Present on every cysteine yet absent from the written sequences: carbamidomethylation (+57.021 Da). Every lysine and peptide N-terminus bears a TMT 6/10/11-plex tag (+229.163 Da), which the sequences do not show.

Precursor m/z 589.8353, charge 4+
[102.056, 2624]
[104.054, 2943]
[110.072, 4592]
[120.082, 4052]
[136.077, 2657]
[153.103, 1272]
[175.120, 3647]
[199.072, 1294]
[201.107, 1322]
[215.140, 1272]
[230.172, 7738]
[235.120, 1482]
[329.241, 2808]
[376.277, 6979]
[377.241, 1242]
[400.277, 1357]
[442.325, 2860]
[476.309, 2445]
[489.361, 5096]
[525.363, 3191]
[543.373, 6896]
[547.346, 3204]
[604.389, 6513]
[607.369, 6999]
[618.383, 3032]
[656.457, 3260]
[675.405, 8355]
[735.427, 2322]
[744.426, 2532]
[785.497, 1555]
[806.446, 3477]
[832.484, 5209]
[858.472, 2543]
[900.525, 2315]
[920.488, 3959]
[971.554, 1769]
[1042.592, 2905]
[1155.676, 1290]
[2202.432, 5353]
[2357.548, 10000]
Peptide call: VITIEDTAELALNHPHVVR, 0.99
PTMs: only the fixed ones; Elemental formula: C102[13C]4H175N28[15N]O31; Calculated monoisotopic mass: 2355.3113 Da; Mass error: +0.3 ppm; Matched intensity: 41%; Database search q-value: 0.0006
Identified fragments: 230.17 tag ion | 607.37 y5 | 543.37 b3 | 110.07 Imm-H | 175.12 y1 | 656.46 b4 | 525.36 b3-H2O | 1042.59 y9 | 442.33 b2 | 329.24 b1 | 102.06 Imm-E | 858.47 y7 | 744.43 y6 | 900.53 b6 | 971.55 y8 | 785.50 b5 | 1155.68 y10

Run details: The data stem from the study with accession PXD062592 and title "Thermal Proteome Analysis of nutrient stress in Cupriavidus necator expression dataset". The analysed material came from Cupriavidus necator H16. Protease: trypsin. Measurements were performed with Q Exactive as the instrument. Charge deconvolution was applied to those fragments whose charge was readable.